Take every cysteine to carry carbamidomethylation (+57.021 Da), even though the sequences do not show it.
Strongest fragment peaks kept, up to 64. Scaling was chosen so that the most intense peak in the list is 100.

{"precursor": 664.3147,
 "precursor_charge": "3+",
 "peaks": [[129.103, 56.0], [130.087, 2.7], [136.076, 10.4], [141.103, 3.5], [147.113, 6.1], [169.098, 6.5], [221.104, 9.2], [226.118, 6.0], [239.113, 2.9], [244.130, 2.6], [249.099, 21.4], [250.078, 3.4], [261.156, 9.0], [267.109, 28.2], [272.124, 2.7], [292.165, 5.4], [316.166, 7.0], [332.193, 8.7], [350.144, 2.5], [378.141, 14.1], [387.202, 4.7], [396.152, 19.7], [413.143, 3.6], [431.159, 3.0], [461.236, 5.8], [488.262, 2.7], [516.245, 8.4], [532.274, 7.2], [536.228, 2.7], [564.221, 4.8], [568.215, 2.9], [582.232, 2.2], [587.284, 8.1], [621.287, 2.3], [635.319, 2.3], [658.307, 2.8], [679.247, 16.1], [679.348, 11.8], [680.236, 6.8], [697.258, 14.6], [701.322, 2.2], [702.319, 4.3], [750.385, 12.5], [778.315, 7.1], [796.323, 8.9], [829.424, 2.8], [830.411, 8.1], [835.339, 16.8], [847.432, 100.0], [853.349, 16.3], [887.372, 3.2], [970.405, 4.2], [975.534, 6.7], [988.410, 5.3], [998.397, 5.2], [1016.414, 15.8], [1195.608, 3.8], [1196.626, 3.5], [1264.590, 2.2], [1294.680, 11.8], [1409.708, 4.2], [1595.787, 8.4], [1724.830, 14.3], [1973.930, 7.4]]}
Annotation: [(147.113, "y1"), (261.156, "y2"), (332.193, "y3"), (461.236, "y4"), (532.274, "y5"), (679.348, "y6"), (750.385, "y7"), (847.432, "y8"), (975.534, "y9"), (488.262, "y9(2+)"), (1195.608, "y11"), (1294.680, "y12"), (1409.708, "y13"), (1595.787, "y14"), (1724.830, "y15"), (267.109, "b2"), (396.152, "b3"), (582.232, "b4"), (697.258, "b5"), (796.323, "b6"), (853.349, "b7"), (1016.414, "b8"), (621.287, "b10(2+)"), (129.103, "y1-18"), (130.087, "y1-17"), (244.130, "y2-17"), (829.424, "y8-18"), (830.411, "y8-17"), (249.099, "b2-18"), (378.141, "b3-18"), (564.221, "b4-18"), (679.247, "b5-18"), (778.315, "b6-18"), (835.339, "b7-18"), (998.397, "b8-18"), (239.113, "a2"), (658.307, "precursor-18(3+)"), (141.103, "int PA-28"), (169.098, "int PA"), (272.124, "int DVG"), (292.165, "int YK"), (316.166, "int PAF"), (387.202, "int PAFA"), (413.143, "int EWD-18"), (431.159, "int EWD"), (516.245, "int PAFAE"), (568.215, "int HEWD"), (587.284, "int PAFAEA"), (136.076, "imm(Y)")]
Ranking:
1) EHEWDVGYKPAFAEANK: near certain, 99%
Chemical formula: C91H127N23O28
Monoisotopic mass: 1989.9221 Da
Precursor mass error: +0.1 ppm
Matched intensity: 89%
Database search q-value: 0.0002
From protein: Tripeptidyl-peptidase 2 (LOC113501996, A0A7E5WG84)
Organism: Trichoplusia ni

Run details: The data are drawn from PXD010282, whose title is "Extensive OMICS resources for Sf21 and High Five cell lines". The study covers Spodoptera frugiperda and Trichoplusia ni. The sample: strain: High Five; material: cells; extract: tryptic peptides, high pH reversed-phase prefractionated; method: MaxQuant Andromeda peak list, HCD FTMS. Protease used: trypsin. Processing: isotope clusters collapsed and converted to charge 1; other peaks left as measured.